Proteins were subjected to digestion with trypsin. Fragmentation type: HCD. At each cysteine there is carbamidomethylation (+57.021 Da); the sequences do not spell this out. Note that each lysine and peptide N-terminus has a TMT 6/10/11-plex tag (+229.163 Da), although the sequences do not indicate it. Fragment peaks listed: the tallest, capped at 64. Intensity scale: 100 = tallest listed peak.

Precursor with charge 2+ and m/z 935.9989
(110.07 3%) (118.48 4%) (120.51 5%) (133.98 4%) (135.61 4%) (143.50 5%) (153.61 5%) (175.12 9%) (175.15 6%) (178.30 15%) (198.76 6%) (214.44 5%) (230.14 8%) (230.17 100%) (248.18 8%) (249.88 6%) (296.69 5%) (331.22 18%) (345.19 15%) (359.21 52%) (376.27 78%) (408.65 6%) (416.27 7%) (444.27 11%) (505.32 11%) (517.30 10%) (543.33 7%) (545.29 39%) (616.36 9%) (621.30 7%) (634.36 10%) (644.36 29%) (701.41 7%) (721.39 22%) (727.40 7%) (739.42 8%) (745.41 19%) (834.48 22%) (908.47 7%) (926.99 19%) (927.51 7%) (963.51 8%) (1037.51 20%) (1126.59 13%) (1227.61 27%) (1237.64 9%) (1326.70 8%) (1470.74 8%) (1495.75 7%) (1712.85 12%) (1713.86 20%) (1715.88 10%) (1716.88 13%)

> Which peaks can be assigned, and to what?
230.17 = tag ion, 331.22 = a1, 359.21 = b1, 376.27 = y1, 505.32 = y2, 517.30 = a2, 545.29 = b2, 616.36 = a3, 634.36 = y3, 644.36 = b3, 721.39 = y4, 727.40 = b4-H2O, 745.41 = b4, 834.48 = y5, 908.47 = b5, 926.99 = p-H2O 2+, 963.51 = y6, 1037.51 = b6, 1126.59 = y7, 1227.61 = y8, 1237.64 = b8, 1326.70 = y9, 1495.75 = y10-NH3

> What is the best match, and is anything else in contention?
EWVTYEISEEK
Probability: 99%

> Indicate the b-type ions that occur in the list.
b1, b2, b3, b4, b5, b6 and b8.

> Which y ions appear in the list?
y1, y2, y3, y4, y5, y6, y7, y8 and y9.

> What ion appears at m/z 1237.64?
It is b8 at m/z 1237.64: the first 8 residues (EWVTYEIS), charge 1+.